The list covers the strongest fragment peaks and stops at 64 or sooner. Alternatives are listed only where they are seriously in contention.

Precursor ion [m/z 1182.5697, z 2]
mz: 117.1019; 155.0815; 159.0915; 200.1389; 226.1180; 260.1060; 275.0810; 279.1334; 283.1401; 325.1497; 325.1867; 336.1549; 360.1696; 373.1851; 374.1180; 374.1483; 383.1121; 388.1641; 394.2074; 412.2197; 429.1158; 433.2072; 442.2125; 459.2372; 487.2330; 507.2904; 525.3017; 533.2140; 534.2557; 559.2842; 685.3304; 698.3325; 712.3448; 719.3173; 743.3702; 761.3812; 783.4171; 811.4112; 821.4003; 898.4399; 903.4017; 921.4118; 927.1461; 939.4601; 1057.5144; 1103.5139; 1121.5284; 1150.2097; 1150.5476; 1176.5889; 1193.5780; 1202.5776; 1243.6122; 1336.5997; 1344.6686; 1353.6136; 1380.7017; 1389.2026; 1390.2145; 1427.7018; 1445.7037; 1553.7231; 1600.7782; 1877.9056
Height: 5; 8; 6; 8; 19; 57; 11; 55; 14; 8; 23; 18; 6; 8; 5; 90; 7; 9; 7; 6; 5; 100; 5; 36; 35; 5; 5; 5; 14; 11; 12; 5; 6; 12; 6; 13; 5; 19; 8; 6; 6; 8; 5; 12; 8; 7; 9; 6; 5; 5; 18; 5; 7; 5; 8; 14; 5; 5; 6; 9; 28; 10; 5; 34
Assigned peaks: 279.13 [y2 +PY], 336.15 [y3 +G], 433.21 [y4 +P], 534.26 [y5 +T], 821.40 [y7 +K(+58.01)T], 1193.58 [y10 +PFQ], 1353.61 [y11 +C(+57.02)], 1553.72 [y13 +SI], 1877.91 [y16 +PQV], 939.46 [y16²⁺], 260.11 [b2 +VC(+57.02)], 374.15 [b3 +N], 487.23 [b4 +I], 712.34 [b6 +PQ], 811.41 [b7 +V], 898.44 [b8 +S], 459.24 [a4], 783.42 [a7], 155.08 [int PG], 226.12 [int PQ], 275.08 [int C(+57.02)N], 325.19 [int NIP], 373.19 [int PFQ], 388.16 [int C(+57.02)NI], 412.22 [int PQVS], 525.30 [int PQVSI], 533.21 [int C(+57.02)PFQ], 559.28 [int PFQK(+58.01)], 685.33 [int PQVSIC(+57.02)], 761.38 [int PFQK(+58.01)TT]
Call: VC(+57.02)NIPQVSIC(+57.02)PFQK(+58.01)TTPGPY (0.75); or something unlisted (0.25)

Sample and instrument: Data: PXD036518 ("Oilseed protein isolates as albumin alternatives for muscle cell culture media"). The proteins had been digested by trypsin. Instrument = Orbitrap Exploris 480; fragmentation = HCD.